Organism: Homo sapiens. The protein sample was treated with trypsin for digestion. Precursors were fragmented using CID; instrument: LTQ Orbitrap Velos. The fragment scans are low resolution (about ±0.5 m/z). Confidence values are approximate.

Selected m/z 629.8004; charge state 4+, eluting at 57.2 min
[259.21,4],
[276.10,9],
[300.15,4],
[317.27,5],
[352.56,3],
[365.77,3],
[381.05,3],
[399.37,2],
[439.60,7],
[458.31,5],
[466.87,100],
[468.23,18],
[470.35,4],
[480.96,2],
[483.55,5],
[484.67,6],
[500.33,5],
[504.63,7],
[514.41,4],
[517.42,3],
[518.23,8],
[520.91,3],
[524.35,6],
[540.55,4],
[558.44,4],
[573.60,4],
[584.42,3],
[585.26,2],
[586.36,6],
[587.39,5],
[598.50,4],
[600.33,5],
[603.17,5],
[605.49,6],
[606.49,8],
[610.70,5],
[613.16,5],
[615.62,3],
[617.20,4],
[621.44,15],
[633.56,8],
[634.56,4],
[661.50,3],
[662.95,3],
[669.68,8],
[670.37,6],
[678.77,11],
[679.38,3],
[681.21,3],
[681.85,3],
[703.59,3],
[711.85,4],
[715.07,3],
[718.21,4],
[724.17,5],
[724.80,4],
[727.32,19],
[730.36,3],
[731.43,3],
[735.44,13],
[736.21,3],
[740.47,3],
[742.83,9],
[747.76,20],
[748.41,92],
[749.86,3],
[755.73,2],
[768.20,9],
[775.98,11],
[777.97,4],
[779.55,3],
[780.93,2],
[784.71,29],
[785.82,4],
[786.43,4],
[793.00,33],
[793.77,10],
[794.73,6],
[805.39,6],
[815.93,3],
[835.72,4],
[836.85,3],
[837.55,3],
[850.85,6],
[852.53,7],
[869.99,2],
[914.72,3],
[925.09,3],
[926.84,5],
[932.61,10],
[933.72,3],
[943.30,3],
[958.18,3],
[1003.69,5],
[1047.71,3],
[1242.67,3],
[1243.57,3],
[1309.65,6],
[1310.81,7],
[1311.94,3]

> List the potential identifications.
FQAM(ox)YTSHLFNLDPSDPNFKK, 0.99

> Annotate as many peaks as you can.
633.56 -> y(5); 748.41 -> y(6); 932.61 -> y(8); 466.87 -> y(8)^2+; 1047.71 -> y(9); 768.20 -> y(13)^2+; 747.76 -> y(19)^3+; 276.10 -> b(2); 1242.67 -> b(10); 678.77 -> b(11)^2+; 735.44 -> b(12)^2+; 793.00 -> b(13)^2+; 634.56 -> y(5) iso1; 933.72 -> y(8) iso1

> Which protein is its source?
ESF1 homolog (ESF1, Q9H501), residues 762 to 782.

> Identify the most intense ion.
mz=466.87; ion=y(8)^2+; description=the last 8 residues (PSDPNFKK), charge 2+

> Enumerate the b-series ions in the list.
b2, b10, b11, b12 and b13.

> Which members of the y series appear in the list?
y5, y6, y8, y9, y13 and y19.